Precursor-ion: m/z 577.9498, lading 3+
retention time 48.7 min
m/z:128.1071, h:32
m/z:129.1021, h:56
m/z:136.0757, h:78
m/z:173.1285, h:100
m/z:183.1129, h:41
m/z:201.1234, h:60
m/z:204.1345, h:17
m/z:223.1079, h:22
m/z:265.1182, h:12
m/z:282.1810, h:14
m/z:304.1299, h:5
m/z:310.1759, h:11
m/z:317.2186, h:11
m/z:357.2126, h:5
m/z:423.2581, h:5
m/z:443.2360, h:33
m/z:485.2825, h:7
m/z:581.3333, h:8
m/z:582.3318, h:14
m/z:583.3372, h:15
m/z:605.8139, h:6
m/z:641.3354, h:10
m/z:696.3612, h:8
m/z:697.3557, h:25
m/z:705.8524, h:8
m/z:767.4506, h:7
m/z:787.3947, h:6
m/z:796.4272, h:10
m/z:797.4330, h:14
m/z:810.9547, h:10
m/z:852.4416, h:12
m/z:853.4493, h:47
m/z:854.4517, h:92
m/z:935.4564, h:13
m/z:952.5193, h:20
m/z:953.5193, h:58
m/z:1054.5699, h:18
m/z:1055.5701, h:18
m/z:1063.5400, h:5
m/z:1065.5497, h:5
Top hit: ASYEAFKNNDFQLGK (confidence 0.99)
Error: +0.7 ppm; Matched intensity: 23%; From protein: Inhibitor of growth protein 3 (Ing3, Q8VEK6); Position in protein: 250-264; Precursor neutral mass: 1730.828 Da
Assigned peaks: 204.1345 -> y2, 317.2186 -> y3, 935.4564 -> y8, 1063.5400 -> y9, 605.8139 -> y10++, 641.3354 -> y11++, 705.8524 -> y12++, 787.3947 -> y13++, 129.1021 -> y1-H2O, 304.1299 -> b3-H2O, 136.0757 -> immonium Y

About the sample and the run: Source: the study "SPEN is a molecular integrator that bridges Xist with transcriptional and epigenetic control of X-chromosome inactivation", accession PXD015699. The sample material stems from Mus musculus. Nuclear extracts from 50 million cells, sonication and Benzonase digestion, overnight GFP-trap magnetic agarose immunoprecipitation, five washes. Experimental condition: material: nuclear extract; extract: GFP-trap immunoprecipitate. The digesting enzyme was trypsin. Instrument: Q Exactive HF-X; fragmentation: HCD.